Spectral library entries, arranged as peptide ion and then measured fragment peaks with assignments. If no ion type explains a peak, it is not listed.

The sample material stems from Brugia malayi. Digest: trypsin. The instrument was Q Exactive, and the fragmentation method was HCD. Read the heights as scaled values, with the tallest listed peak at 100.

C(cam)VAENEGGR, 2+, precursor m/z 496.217
102.055 9 E immonium
112.087 5 R-NH3 immonium
133.043 26 a1
158.092 12 y1-NH3
175.119 13 y1
226.082 5 internal EGG-H2O
232.111 100 a2
244.092 6 internal EGG
260.106 16 b2
289.161 14 y3
331.143 4 b3
418.205 4 y4
487.213 5 precursor-H2O++
515.220 4 y5-NH3
532.247 16 y5
661.290 13 y6
732.325 69 y7
831.396 6 y8
How sure: near certain

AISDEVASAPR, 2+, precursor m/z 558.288
102.055 7 E immonium
112.087 4 R-NH3 immonium
131.081 3 internal AS-CO
141.065 2 internal AS-H2O
141.102 2 internal AP-CO
143.117 2 internal VA-CO
157.133 100 a2
158.092 7 y1-NH3
159.076 3 internal AS
169.096 2 internal AP
171.112 3 internal VA
173.128 4 internal IS-CO
175.071 8 internal SD-CO
175.118 15 y1
183.112 6 internal IS-H2O
185.055 4 internal SD-H2O
185.128 23 b2
201.122 7 internal IS
203.065 22 internal SD
211.107 2 internal EV-H2O
217.081 3 internal DE-CO
229.117 4 internal EV
240.133 3 internal VAS-H2O
245.076 11 internal DE
255.144 35 y2-NH3
256.128 2 internal SAP
258.143 2 internal VAS
272.159 2 b3
272.171 17 y2
314.097 4 internal SDE-H2O
326.133 2 internal DEV-H2O
326.181 5 y3-NH3
332.107 18 internal SDE
343.207 10 y3
344.144 3 internal DEV
369.174 2 b4-H2O
387.185 3 b4
430.239 20 y4
431.175 5 internal SDEV
498.218 2 b5-H2O
501.276 47 y5
516.228 3 b5
549.281 2 precursor-H2O++
600.344 27 y6
615.297 2 b6
711.377 3 y7-H2O
729.387 18 y7
913.434 3 y9-H2O
931.444 70 y9
How sure: near certain

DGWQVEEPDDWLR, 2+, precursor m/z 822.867
101.071 6 Q immonium
102.055 3 E immonium
112.087 2 R-NH3 immonium
145.060 1 a2
158.092 4 y1-NH3
159.091 100 W immonium
173.055 3 b2
175.118 18 y1
185.091 2 internal PD-CO
200.139 4 internal QV-CO
201.122 2 internal VE-CO
209.091 2 internal EP-H2O
211.107 2 internal VE-H2O
213.086 4 internal PD
216.112 2 internal GW-CO
227.101 1 internal EP
228.133 2 internal QV
229.117 1 internal VE
241.080 2 internal EE-H2O
244.107 6 internal GW
259.091 2 internal EE
271.175 3 y2-NH3
274.117 2 internal DW-CO
288.202 5 y2
302.112 3 internal DW
315.143 6 internal WQ
328.112 13 internal PDD
339.166 1 internal QVE-H2O
341.123 8 b3-H2O
357.174 1 internal QVE
359.133 16 b3
372.166 2 internal GWQ
457.254 1 y3-NH3
469.183 1 b4-H2O
470.165 2 b4-NH3
474.280 19 y3
487.192 12 b4
514.191 2 internal PDDW
558.265 2 a5
569.232 1 b5-NH3
586.259 8 b5
589.307 11 y4
634.795 3 y10-H2O++
643.800 2 y10++
704.333 2 y5
715.302 2 b6
784.361 1 y6-NH3
801.385 33 y6
844.344 3 b7
912.415 3 y7-H2O
930.428 13 y7
1041.458 4 y8-H2O
1059.470 26 y8
1158.538 17 y9
1269.571 3 y10-NH3
1286.591 4 y10
How sure: near certain

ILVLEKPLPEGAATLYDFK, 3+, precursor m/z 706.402
101.071 4 internal GA-CO
102.055 4 E immonium
120.081 23 F immonium
129.066 3 internal GA
129.102 92 y1-H2O
130.086 12 y1-NH3
136.075 15 Y immonium
147.112 18 y1
155.081 5 internal AT-H2O
173.091 3 internal AT
183.149 17 internal PL-CO
185.164 31 internal LV-CO
187.143 8 internal TL-CO
197.128 4 internal TL-H2O
199.107 12 internal PE-CO
199.180 100 a2
211.143 11 internal PL
213.159 26 internal LV
215.138 10 internal TL
226.117 3 internal AAT-H2O
226.154 2 internal KP
227.102 16 internal PE
227.175 77 b2
240.133 36 internal EK-H2O
243.133 7 internal LE
244.127 3 internal AAT
258.144 10 internal EK
276.170 4 y2-H2O
277.154 2 y2-NH3
279.097 5 internal YD
284.123 17 internal PEG
294.180 35 y2
301.149 4 internal GAAT
326.243 16 b3
339.238 6 internal KPL
342.200 5 internal VLE
353.218 2 internal LEK-H2O
355.160 10 internal PEGA
371.228 5 internal LEK
392.180 4 y3-NH3
409.206 10 y3
426.196 8 internal PEGAA
437.238 2 internal PLPE
439.326 2 b4
455.284 2 internal LVLE
468.280 5 internal LEKP
470.296 3 internal VLEK
493.227 2 internal TLYD
527.244 2 internal PEGAAT
572.269 12 y4
606.298 9 y11++
685.354 6 y5
775.413 5 y14++
775.914 7 y14++ M+1
786.400 11 y6
839.935 7 y15++
857.438 10 y7
887.467 2 y16-H2O++
896.477 23 y16++
906.598 5 b8
928.478 3 y8
937.003 2 y17-H2O++
937.506 3 y17-NH3++
946.011 42 y17++
985.496 10 y9
1002.553 4 y18++
1114.541 3 y10
1211.590 15 y11
1421.729 14 y13
How sure: near certain

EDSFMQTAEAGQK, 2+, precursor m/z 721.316
101.071 17 Q immonium
102.055 12 a1
104.053 15 M immonium
120.080 100 F immonium
129.065 9 internal AG
129.102 31 y1-H2O
130.086 14 y1-NH3
145.097 5 internal TA-CO
147.112 19 y1
155.081 5 internal TA-H2O
173.091 10 internal TA
183.075 5 internal AE-H2O
185.055 4 internal DS-H2O
186.086 8 internal GQ
201.086 16 internal AE
203.065 3 internal DS
207.112 20 internal SF-CO
212.102 9 internal QT-H2O
217.081 6 a2
227.065 30 b2-H2O
230.112 4 internal QT
235.107 11 internal SF
245.076 19 b2
257.123 5 internal AGQ
257.159 7 y2-H2O
258.144 15 y2-NH3
260.105 9 internal MQ
272.123 4 internal AEA
275.170 5 y2
284.122 4 internal TAE-H2O
302.133 4 internal TAE
314.097 23 b3-H2O
315.164 5 y3-NH3
332.105 9 b3
332.191 18 y3
386.202 3 y4-NH3
403.228 30 y4
451.181 4 a4
461.165 23 b4-H2O
479.175 4 b4
532.270 15 y5
592.204 6 b5-H2O
603.308 22 y6
610.216 4 b5
704.354 40 y7
712.306 6 precursor-H2O++
814.402 8 y8-H2O
815.387 15 y8-NH3
832.412 28 y8
945.437 3 y9-H2O
963.453 27 y9
1110.512 6 y10
1197.545 4 y11
How sure: near certain

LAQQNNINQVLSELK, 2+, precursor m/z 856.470
101.071 100 Q immonium
102.055 11 E immonium
129.102 60 y1-H2O
130.086 47 y1-NH3
147.113 67 y1
157.133 41 a2
173.128 11 internal LS-CO
183.113 28 internal LS-H2O
185.128 31 b2
189.086 10 internal SE-CO
199.071 9 internal SE-H2O
200.103 26 internal AQ
200.139 20 internal NI-CO
201.123 12 internal LS
217.082 30 internal SE
228.134 28 internal NI
229.093 21 internal NN
242.186 12 y2-H2O
243.109 51 internal QN
257.124 26 internal QQ
260.196 70 y2
312.155 18 internal LSE-H2O
313.186 33 b3
330.166 14 internal LSE
342.176 49 internal NNI
356.193 10 internal INQ
357.153 9 internal QNN
371.228 18 y3-H2O
389.240 18 y3
441.246 13 b4
455.262 9 internal INQV
476.271 85 y4
555.288 13 b5
589.355 65 y5
652.303 18 b6-NH3
669.331 12 b6
688.422 34 y6
700.377 11 y12++
755.404 29 y13-H2O++
755.896 19 y13-NH3++
764.410 26 y13++
765.384 17 b7-NH3
782.413 13 b7
799.457 10 y7-NH3
799.926 11 y14++
816.481 16 y7
847.955 32 precursor-NH3++
930.524 83 y8
1043.607 32 y9
1123.586 10 b10
1157.653 32 y10
1271.696 41 y11
1382.720 12 y12-NH3
1399.760 16 y12
How sure: near certain